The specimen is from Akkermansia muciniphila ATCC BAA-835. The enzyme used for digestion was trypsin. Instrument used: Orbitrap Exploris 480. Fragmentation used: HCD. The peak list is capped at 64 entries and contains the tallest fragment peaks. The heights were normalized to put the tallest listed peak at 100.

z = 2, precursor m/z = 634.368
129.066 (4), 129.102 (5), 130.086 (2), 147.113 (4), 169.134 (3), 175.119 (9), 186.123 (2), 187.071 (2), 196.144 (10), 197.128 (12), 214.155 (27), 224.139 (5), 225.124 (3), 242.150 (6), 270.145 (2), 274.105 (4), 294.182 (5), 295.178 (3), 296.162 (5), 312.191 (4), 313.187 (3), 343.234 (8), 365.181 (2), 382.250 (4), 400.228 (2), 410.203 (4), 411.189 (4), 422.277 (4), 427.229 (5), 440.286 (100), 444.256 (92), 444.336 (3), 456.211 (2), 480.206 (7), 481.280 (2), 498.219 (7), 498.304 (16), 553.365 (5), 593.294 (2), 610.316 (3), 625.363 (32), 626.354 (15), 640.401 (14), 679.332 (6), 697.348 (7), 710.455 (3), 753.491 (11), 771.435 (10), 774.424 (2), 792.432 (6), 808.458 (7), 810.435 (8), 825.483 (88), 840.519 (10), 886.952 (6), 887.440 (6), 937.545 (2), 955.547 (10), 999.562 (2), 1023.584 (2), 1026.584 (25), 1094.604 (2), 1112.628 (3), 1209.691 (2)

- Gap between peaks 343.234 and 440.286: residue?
  Delta = 97.052; match: proline (P) (residue mass 97.053).

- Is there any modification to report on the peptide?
  No modifications to list.

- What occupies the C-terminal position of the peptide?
  K (lysine).

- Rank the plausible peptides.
  QIADSLSIPPVK
Confidence in the match: 99%
Not ruled out: none found

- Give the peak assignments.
  129.102 y1-H2O
130.086 y1-NH3
147.113 y1
169.134 PV-CO internal
187.071 AD internal
197.128 PV internal
214.155 a2
224.139 b2-H2O
225.124 b2-NH3
242.150 b2
274.105 ADS internal
294.182 PPV internal
295.178 b3-H2O
296.162 b3-NH3
312.191 y6-NH3++
313.187 b3
343.234 y3
410.203 b4-H2O
411.189 b4-NH3
422.277 y4-H2O
440.286 y4
498.219 b5-NH3
553.365 y5
610.316 b6-H2O
625.363 precursor-H2O++
640.401 y6
697.348 b7-H2O
753.491 y7
810.435 b8-H2O
840.519 y8
955.547 y9
1026.584 y10
Likely interfering peptide: RLLDIVDPTAR (2+, m/z 634.87): y1 175.119, y4 444.256, b4 498.304, b6 710.455, y7 771.435, b7 825.483, b9 1023.584, y10 1112.628